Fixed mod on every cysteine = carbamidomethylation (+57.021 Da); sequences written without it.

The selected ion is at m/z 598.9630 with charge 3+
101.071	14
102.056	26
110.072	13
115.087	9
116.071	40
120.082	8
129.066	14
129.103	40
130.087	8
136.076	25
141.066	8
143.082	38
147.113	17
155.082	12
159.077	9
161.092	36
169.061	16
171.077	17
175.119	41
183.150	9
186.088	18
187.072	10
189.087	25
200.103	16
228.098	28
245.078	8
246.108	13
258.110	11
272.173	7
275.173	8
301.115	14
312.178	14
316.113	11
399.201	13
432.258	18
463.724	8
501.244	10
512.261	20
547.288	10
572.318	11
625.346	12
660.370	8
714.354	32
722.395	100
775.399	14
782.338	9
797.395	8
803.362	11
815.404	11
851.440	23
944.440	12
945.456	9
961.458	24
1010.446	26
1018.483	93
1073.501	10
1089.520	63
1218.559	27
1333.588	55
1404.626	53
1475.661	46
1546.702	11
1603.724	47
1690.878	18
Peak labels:
m/z 175.119: y1
m/z 312.178: y2
m/z 512.261: y4
m/z 625.346: y5
m/z 722.395: y6
m/z 851.440: y7
m/z 501.244: b5
m/z 714.354: b7
m/z 815.404: b8
m/z 944.440: b9
m/z 1073.501: b10
m/z 797.395: b8-H2O
m/z 399.201: b8-H2O++
m/z 463.724: b9-H2O++
m/z 1603.724: b15-NH3
m/z 258.110: int. GEA
m/z 102.056: imm. E
m/z 110.072: imm. H
Likeliest peptide: RGEASVNTEEPLAEHR
Match confidence: 0.99
Modified residues: none
Calculated mass: 1793.8656 Da
Error: +0.9 ppm
Intensity explained: 30%
Bonds covered: 9 of 15
Observed mass: 1793.867 Da

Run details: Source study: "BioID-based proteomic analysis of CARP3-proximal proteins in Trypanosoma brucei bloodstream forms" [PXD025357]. The sample was prepared from Trypanosoma brucei. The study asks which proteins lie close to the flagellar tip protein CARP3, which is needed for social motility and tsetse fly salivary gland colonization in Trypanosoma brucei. Recorded for this sample: material: cells; time: bloodstream form. Proteins were subjected to digestion with trypsin. Data acquired on Q Exactive. These are deconvoluted peaks, so an ion of higher charge, the precursor included, can appear at its 1+ m/z.